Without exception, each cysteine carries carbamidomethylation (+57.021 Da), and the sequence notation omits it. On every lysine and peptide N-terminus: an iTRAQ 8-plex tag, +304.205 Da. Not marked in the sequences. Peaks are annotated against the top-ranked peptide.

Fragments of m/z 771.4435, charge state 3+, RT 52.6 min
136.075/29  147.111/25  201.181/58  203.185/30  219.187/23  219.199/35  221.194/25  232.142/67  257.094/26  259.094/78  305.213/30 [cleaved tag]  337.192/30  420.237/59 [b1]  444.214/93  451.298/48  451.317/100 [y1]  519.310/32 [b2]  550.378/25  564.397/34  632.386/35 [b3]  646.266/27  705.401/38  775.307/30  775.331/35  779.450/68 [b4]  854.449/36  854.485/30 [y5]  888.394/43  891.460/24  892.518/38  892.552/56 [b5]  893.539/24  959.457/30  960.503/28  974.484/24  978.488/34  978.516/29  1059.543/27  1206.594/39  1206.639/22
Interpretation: DVIFLPISGLVGTNMK (90%)
Mods: only the fixed ones
Elemental formula: C92[13C]14H178N24[15N]2O28S
Precursor error: -15.0 ppm
Intensity explained: 26%
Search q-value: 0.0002
Order not shown by the fragments: P6-V11, G12-M15

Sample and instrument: In terms of species, the sample is from Arachis hypogaea. Recorded for this sample: run type: fraction series; material: shell; extract: high-pH reversed-phase peptide fraction; itraq channels: mixed treatment conditions. Proteins were proteolysed with trypsin. MS instrument: TripleTOF 5600.